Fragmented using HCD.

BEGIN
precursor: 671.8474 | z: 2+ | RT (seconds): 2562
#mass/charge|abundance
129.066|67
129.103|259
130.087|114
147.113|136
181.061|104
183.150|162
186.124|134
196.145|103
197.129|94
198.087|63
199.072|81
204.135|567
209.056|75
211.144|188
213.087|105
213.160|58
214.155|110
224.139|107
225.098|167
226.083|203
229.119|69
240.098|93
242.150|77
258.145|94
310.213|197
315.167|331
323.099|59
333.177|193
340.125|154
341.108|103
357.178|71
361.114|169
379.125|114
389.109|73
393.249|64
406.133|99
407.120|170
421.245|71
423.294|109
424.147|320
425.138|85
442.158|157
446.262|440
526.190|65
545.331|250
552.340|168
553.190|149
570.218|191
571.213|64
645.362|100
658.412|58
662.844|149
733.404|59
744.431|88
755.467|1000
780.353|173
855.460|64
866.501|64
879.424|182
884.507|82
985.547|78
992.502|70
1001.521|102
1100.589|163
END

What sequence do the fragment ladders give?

The precursor m/z of 671.8474 at charge 2+ translates to a neutral mass of 1341.680 Da.

From a start of water plus a proton (19.018), the y ions read from the C-terminal end:
y1 147.113: +128.095 = K
y2 204.135: +57.022 = G
y3 333.177: +129.042 = E
y4 446.262: +113.085 = L/I
y5 545.331: +99.069 = V
y6 658.412: +113.081 = L/I
y7 755.467: +97.055 = P
y8 884.507: +129.040 = E
y9 985.547: +101.040 = T
y10 1100.589: +115.042 = D
From: last y ion; to: whole peptide (MH+); difference: 242.10 = possibly N + Q

These singly charged ions give only part of the sequence: [gap 242.10]DTEPLVLEGK. L = Leu or Ile.

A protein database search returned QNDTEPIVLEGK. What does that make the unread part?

QN weighs 242.102, for the gap of 242.10.
The whole peptide comes to 1341.678 Da, against 1341.680 measured.

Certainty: 0.99
Peak identities:
y1-H2O 129.103
y1-NH3 130.087
y1 147.113
internal-PI-CO 183.150
y2-H2O 186.124
y2 204.135
internal-PI 211.144
internal-IV 213.160
b2-H2O 225.098
b2-NH3 226.083
internal-PIV 310.213
y3-H2O 315.167
y3 333.177
b3-H2O 340.125
b3-NH3 341.108
internal-PIVL 423.294
b4-NH3 442.158
y4 446.262
y5 545.331
internal-PIVLE 552.340
b5-H2O 570.218
y6 658.412
parent-H2O^2 662.844
y7 755.467
b7-H2O 780.353
y8-H2O 866.501
b8-H2O 879.424
y8 884.507
y9 985.547
b9-H2O 992.502
y10 1100.589